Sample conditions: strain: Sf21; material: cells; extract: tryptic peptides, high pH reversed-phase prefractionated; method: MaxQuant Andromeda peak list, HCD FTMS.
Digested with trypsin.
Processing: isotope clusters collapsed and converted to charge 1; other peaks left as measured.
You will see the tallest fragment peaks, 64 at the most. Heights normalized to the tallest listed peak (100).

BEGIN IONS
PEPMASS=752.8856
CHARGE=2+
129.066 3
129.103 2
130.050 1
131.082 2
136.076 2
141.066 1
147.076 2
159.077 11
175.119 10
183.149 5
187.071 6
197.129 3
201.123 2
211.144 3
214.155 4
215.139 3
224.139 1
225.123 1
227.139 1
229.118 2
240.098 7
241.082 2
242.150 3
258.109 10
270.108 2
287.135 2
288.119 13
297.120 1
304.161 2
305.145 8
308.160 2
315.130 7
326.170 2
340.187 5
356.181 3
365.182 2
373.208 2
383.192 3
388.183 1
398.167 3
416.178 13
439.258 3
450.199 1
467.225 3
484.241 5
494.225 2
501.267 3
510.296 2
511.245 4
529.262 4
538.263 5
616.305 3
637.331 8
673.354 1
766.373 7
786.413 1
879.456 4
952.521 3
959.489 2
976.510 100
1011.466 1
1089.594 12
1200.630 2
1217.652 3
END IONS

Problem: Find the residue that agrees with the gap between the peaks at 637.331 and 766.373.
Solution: That is a gap of 129.042, so it matches glutamate (E) (residue mass 129.043).

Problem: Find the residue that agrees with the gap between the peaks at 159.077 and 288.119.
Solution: Observed difference: 129.042. Matching residue: glutamate (E). Residue mass: 129.043.

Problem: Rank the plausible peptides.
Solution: TGEQLPIEVAYER
Confidence: firm

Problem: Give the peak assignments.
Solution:
ion	m/z
y8	976.51
b4	416.18
b3	288.12
y9	1089.59
b2	159.08
int. EQ	258.11
y1	175.12
y5	637.33
int. EQ-H2O	240.10
y6	766.37
int. GEQ	315.13
int. GE	187.07
y4	538.26
int. PIE	340.19
int. LP-CO	183.15
y7	879.46
b5	529.26
int. QL-CO	214.16
y10	1217.65
int. PIEV	439.26
int. LP	211.14
y3	467.23
a5	501.27
int. QL	242.15
b4-H2O	398.17
b3-H2O	270.11
immonium Y	136.08
int. PIEVA	510.30
y8-NH3	959.49
int. EV-CO	201.12
a2	131.08
int. EV	229.12
y2-NH3	287.14
y10-NH3	1200.63
y2	304.16
a4	388.18
y3-NH3	450.20
b2-H2O	141.07
int. GEQ-H2O	297.12
int. PIEVAY	673.35